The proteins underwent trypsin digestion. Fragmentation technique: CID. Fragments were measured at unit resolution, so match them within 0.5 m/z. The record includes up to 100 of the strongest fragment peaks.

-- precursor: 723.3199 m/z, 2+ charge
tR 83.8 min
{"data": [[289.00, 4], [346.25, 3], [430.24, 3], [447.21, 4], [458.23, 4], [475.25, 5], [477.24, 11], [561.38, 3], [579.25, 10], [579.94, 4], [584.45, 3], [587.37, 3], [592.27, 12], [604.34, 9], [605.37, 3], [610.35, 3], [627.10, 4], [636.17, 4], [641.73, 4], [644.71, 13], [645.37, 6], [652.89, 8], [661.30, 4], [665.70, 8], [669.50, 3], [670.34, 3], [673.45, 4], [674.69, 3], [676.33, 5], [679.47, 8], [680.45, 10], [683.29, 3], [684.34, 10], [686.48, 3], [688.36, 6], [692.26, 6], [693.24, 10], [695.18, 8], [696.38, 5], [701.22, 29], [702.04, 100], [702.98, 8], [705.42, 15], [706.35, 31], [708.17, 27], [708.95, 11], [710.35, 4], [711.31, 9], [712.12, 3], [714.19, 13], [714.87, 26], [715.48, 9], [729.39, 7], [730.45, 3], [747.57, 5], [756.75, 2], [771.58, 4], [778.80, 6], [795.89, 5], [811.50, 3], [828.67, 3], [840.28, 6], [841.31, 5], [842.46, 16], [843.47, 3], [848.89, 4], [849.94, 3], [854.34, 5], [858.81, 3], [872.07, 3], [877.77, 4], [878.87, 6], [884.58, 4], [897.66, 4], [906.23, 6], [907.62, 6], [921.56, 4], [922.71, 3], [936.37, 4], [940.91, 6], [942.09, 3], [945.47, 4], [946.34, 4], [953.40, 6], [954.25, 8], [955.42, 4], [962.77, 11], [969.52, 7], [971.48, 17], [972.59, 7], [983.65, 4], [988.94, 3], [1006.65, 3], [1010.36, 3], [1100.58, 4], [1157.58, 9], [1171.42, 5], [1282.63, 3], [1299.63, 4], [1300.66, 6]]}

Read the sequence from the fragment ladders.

Precursor neutral mass is 1444.625 Da (m/z 723.3199, charge state 2+).

Start at 19.018 (water plus a proton) and follow the y series from the C-terminus:
y 346.25: +327.23 = a gap that this step does not resolve
y 477.24: +130.99 = M
y 592.27: +115.03 = D
y 729.39: +137.12 = H
y 842.46: +113.07 = L/I
y 971.48: +129.02 = E
y 1157.58: +186.10 = W
Remaining mass between the last y ion and MH+: 288.05 = a gap consistent with C(+57.02) + K/Q

b ions in order from the N-terminus, measured from a proton (1.007):
b 475.25: +474.24 = a gap that this step does not resolve
b 604.34: +129.09 = E
b 854.34: +250.00 = a gap consistent with H + L/I, or S + Y
b 969.52: +115.18 = D
b 1100.58: +131.06 = M
b 1171.42: +70.84 = A
b 1299.63: +128.21 = K/Q
Step from the final b ion to the whole peptide (MH+ - H2O): 127.99 = K/Q

These steps get as far as [gap 288.05]WELHDMA(K/Q)(K/Q), leaving the gaps open. Each L may be isoleucine.

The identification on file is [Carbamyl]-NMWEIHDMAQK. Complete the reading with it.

[Carbamyl]-NM weighs 288.089, for the gap of 288.05.
Whole peptide: calculated 1444.623 Da, measured 1444.625.

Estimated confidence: probable, 85%
Identified fragments: 346.25 is y3, 477.24 is y4, 592.27 is y5, 729.39 is y6, 842.46 is y7, 971.48 is y8, 1157.58 is y9, 579.25 is y9(2+), 644.71 is y10(2+), 475.25 is b3, 604.34 is b4, 854.34 is b6, 969.52 is b7, 1100.58 is b8, 1171.42 is b9, 1299.63 is b10, 711.31 is y6-18, 458.23 is b3-17, 447.21 is a3, 714.19 is precursor-18(2+), 605.37 is b4+i, 712.12 is y6-18+i, 730.45 is y6+i, 843.47 is y7+i, 972.59 is y8+i